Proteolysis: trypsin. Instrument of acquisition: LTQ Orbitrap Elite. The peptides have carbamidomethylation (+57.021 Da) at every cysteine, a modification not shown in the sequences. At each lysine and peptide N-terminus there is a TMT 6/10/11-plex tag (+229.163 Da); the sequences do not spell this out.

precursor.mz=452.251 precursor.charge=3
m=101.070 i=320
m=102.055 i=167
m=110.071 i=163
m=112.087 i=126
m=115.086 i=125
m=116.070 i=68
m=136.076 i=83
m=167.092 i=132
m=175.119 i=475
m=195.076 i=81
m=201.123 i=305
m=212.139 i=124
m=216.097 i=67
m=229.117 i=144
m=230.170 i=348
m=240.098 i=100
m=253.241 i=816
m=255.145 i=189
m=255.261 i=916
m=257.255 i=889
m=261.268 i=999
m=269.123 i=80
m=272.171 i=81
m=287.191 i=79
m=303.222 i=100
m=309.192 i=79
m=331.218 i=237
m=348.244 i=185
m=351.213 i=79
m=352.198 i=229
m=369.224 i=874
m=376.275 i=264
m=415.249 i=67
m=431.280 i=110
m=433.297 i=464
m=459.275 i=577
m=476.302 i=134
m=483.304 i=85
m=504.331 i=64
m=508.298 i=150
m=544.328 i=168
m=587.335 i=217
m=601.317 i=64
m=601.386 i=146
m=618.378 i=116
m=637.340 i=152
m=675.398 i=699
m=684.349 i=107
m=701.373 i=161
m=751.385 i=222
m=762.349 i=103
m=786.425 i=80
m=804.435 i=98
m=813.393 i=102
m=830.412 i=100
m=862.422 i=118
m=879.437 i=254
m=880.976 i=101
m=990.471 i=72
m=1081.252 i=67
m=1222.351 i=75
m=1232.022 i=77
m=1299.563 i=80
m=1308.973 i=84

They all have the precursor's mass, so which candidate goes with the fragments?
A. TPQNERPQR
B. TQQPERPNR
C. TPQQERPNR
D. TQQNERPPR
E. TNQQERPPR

Best fit: D

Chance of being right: 0.99
Labelled peaks:
Q immonium	101.070
E immonium	102.055
R-NH3 immonium	112.087
y1	175.119
intact tag	230.170
y2-NH3	255.145
y2	272.171
a1	303.222
b1	331.218
y3-H2O	351.213
y3-NH3	352.198
y3	369.224
a2	431.280
b2	459.275
y4-NH3	508.298
b3	587.335
y5-NH3	637.340
b4-NH3	684.349
b4	701.373
y6-NH3	751.385
b5-NH3	813.393
b5	830.412
y7-NH3	879.437